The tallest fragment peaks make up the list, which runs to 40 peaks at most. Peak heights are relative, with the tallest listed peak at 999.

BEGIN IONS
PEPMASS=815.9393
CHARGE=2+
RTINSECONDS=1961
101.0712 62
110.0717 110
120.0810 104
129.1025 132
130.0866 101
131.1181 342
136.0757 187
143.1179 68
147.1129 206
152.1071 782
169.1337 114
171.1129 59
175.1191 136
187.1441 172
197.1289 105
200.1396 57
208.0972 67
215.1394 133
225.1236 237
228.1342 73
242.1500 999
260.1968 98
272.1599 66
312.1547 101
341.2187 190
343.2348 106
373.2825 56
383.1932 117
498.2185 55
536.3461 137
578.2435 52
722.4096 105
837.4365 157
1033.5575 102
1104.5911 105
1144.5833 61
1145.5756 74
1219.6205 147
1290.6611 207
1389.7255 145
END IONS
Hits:
1) LQVADAK[Crotonyl]DADYLIK (99%)
PTMs: crotonylation on K7 | Chemical formula: C74H119N17O24 | Mass error: +1.6 ppm | Intensity explained: 62% | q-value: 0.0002 | Source protein: Thiamine-monophosphate kinase (thiL, Q8XE87) | Protein's organism: Escherichia coli | Residues whose order the peaks leave open: L1-Q2, A9-D10
Fragment annotation:
- 101.0712: immonium Q
- 129.1025: y1-H2O+
- 130.0866: y1-NH3+
- 136.0757: immonium Y
- 143.1179: int. VA-CO
- 147.1129: y1+
- 171.1129: int. VA
- 200.1396: int. QV-CO
- 225.1236: b2-NH3+
- 228.1342: int. QV
- 242.1500: b2+
- 260.1968: y2+
- 312.1547: int. K[Crotonyl]D
- 341.2187: b3+
- 373.2825: y3+
- 383.1932: int. DAK[Crotonyl]
- 498.2185: int. DAK[Crotonyl]D
- 536.3461: y4+
- 722.4096: y6+
- 837.4365: y7+
- 1033.5575: y8+
- 1104.5911: y9+
- 1219.6205: y10+
- 1290.6611: y11+
- 1389.7255: y12+

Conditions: Sample from Escherichia coli. The study asks whether lysine crotonylation occurs in Escherichia coli and how the crotonyltransferase YjgM affects polymyxin resistance through crotonylation of PmrA. Crotonylated peptides were enriched from whole-cell protein digests and analysed by LC-MS/MS. Only one wild-type run is deposited here. Peptides were produced with trypsin as the protease. MS/MS on Q Exactive, fragmentation by HCD.